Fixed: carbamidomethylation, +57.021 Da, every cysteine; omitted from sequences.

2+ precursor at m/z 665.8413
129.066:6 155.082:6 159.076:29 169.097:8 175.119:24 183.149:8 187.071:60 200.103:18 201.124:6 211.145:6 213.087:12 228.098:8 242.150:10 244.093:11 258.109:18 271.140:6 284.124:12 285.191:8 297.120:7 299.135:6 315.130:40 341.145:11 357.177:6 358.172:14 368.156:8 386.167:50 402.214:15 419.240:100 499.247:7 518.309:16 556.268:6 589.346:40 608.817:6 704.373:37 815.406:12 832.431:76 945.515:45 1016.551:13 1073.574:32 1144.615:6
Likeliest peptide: DAAGAIQDAVPFR (high, 99%)
PTMs: none | Theoretical neutral mass: 1329.6677 Da | Mass error: +0.3 ppm | Intensity explained: 87% | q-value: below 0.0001 | Species: Myxococcus xanthus | Residues whose order the peaks leave open: D1-A2, P11-F12
Matched peaks: y1 at 175.119 | y3 at 419.240 | y4 at 518.309 | y5 at 589.346 | y6 at 704.373 | y7 at 832.431 | y8 at 945.515 | y9 at 1016.551 | y10 at 1073.574 | y11 at 1144.615 | b2 at 187.071 | b3 at 258.109 | b4 at 315.130 | b5 at 386.167 | b6 at 499.247 | y3-NH3 at 402.214 | y7-NH3 at 815.406 | b4-H2O at 297.120 | b5-H2O at 368.156 | a2 at 159.076 | a5 at 358.172 | AG internal at 129.066 | AAG internal at 200.103 | IQ internal at 242.150 | QD internal at 244.093 | AAGA internal at 271.140 | IQD internal at 357.177

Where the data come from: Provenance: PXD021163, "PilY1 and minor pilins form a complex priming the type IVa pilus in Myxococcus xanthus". The origin of the sample is Myxococcus xanthus DK 1622. The sample: strain: DK1622 derivative. The proteins were cleaved with trypsin. Instrument | Q Exactive.